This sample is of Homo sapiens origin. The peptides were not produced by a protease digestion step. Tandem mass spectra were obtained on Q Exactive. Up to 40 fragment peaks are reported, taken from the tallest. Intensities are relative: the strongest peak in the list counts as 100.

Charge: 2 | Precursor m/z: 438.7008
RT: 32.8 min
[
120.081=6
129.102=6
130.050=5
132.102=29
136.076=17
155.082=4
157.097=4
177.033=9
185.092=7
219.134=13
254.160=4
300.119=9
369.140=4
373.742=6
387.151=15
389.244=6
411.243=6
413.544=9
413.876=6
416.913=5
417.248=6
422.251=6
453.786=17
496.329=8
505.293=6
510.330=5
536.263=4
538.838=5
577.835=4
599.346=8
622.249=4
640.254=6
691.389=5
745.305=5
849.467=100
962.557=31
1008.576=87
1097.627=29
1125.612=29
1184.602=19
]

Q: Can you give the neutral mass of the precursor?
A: In daltons, 875.387, from (m/z − 1.00728) × 2.

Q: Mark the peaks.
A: 132.102 is y1+; 219.134 is y2+; 185.092 is b2+; 387.151 is b4+; 745.305 is b8+; 369.140 is b4-H2O+; 640.254 is b7-H2O+; 157.097 is a2+

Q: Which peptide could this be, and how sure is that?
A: SPSDPSSSL (confident)

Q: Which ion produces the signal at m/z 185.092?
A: You are looking at b2+ at m/z 185.092, which corresponds to the first 2 residues (SP), charge 1+.

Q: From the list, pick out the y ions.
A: y1 and y2.